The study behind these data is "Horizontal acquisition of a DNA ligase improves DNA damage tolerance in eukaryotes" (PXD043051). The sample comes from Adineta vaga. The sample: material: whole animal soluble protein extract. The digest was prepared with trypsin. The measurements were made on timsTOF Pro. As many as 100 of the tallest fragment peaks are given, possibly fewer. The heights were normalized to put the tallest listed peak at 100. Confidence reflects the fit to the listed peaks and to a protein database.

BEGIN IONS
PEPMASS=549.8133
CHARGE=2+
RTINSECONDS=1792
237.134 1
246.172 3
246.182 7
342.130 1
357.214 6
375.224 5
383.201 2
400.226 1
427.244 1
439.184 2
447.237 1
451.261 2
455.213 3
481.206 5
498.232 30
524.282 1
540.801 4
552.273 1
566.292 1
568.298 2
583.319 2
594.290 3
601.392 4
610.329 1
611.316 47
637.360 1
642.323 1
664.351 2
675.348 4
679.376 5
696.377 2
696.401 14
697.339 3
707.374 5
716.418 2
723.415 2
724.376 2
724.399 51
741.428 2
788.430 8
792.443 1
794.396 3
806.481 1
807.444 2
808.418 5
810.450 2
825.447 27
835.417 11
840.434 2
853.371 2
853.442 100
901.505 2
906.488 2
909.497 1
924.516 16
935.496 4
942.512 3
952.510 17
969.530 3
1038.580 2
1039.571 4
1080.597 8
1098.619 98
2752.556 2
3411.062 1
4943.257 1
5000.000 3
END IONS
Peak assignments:
237.134  b2-NH3
246.182  y2
342.130  int PED
357.214  y3-H2O
375.224  y3
383.201  b3
455.213  int PEDL
481.206  b4-NH3
498.232  b4
540.801  precursor-H2O++
568.298  int PEDLI
583.319  a5
594.290  b5-NH3
601.392  y5
611.316  b5
696.401  a6
697.339  int PEDLIE
707.374  b6-NH3
716.418  y6
724.399  b6
825.447  a7
853.442  b7
924.516  a8
942.512  y8
952.510  b8
1098.619  precursor
Candidates:
1) RPEDLIEVK (99%)
Chemical formula: C48H83N13O16; Calculated mass: 1097.6081 Da; Precursor mass error: +3.6 ppm; Cleavages seen: 7 of 8; Order taken from the database: P2-E3